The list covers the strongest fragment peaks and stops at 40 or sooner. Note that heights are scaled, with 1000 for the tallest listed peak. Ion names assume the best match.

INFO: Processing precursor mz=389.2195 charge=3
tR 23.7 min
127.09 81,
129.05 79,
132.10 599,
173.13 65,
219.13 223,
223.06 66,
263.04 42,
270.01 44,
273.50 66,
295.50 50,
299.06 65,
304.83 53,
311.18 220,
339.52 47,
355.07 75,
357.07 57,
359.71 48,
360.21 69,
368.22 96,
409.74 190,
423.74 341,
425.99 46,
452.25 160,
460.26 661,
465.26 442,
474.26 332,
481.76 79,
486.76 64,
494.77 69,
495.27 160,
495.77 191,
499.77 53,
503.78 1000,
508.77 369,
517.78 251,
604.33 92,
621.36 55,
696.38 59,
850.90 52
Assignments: 132.10 y1 +L | 219.13 y2 +S | 311.18 b3 +GPR | 465.26 b5 +GP | 621.36 b6 +R | 359.71 b7^2 +P | 423.74 b8^2 +Q | 474.26 b9^2 +T | 517.78 b10^2 +S | 604.33 b6-NH3 | 508.77 b10-H2O^2 | 127.09 a2
Proposed peptides:
1. GPRGPRPQTSL (prob. 99%)
PTMs: none
Chemical formula: C49H84N18O15
Backbone bonds with an ion: 7 of 10
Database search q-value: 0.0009
Specificity: one end was not made by the enzyme
Order not fixed by the main ion series: G1-R3, G4-P5

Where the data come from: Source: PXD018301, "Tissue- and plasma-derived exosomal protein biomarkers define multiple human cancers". Species listed for the study: Homo sapiens and Mus musculus. Sample conditions: strain: AsPC-1 (pancreatic cancer cell line); material: exosomes from cell culture supernatant; extract: sequential ultracentrifugation, tryptic digest. Peptides were produced with trypsin as the protease. The method of fragmentation was HCD.